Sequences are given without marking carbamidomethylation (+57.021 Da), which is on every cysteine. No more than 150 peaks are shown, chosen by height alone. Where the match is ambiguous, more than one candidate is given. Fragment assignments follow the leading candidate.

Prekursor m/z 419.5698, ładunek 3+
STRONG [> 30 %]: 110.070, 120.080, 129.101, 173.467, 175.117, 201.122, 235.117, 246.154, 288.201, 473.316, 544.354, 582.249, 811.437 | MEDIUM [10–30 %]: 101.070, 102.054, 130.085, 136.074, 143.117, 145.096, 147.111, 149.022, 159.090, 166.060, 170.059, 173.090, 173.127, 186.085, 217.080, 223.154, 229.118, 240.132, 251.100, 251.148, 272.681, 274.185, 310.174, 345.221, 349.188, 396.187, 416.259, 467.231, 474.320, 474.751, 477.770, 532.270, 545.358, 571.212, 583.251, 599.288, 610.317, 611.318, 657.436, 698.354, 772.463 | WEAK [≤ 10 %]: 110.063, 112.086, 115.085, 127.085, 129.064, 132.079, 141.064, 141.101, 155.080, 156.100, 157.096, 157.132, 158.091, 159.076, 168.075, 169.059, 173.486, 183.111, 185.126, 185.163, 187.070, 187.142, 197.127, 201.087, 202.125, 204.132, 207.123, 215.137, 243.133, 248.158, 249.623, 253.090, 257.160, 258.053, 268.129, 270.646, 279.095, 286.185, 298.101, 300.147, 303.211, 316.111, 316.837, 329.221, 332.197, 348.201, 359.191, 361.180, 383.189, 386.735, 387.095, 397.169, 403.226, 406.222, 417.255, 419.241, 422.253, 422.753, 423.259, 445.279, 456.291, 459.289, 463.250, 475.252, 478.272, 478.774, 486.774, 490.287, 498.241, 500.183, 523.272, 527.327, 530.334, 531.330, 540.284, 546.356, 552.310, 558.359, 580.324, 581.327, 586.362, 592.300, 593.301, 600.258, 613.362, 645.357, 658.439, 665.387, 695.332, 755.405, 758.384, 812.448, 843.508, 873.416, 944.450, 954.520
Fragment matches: 101.070 [a1], 102.054 [E immonium], 112.086 [R-NH3 immonium], 129.101 [y1-H2O], 130.085 [y1-NH3], 147.111 [y1], 158.091 [a2], 168.075 [b2-H2O], 169.059 [b2-NH3], 186.085 [b2], 257.160 [a3], 268.129 [b3-NH3], 272.681 [y5^2], 286.185 [y2-NH3], 298.101 [internal EAD-H2O], 303.211 [y2], 316.111 [internal EAD], 329.221 [y6^2], 386.735 [y7^2], 396.187 [b4-H2O], 397.169 [b4-NH3], 422.253 [y8^2], 422.753 [y8^2 isotope], 456.291 [y4-NH3], 473.316 [y4], 474.320 [y4 isotope], 477.770 [y9-H2O^2], 478.272 [y9-H2O^2 isotope], 478.774 [y9-H2O^2 2nd isotope], 486.774 [y9^2], 527.327 [y5-NH3], 544.354 [y5], 545.358 [y5 isotope], 546.356 [y5 2nd isotope], 582.249 [b6-H2O], 583.251 [b6-H2O isotope], 600.258 [b6], 657.436 [y6], 658.439 [y6 isotope], 695.332 [b7-H2O], 772.463 [y7]
Possible sequences:
1. QGVEADIAGLRK (high)
Mods: none | Calculated mass: 1255.6884 Da | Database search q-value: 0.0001 | Organism: Labeo rohita | Precursor neutral mass: 1255.688 Da

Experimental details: The sample was obtained from Labeo rohita. Recorded for this sample: material: intestine tissue; treatment: vehicle (PBS injection); time: 48 hours post infection. The peptides result from digestion with trypsin. MS instrument: Orbitrap Fusion | fragmentation: HCD.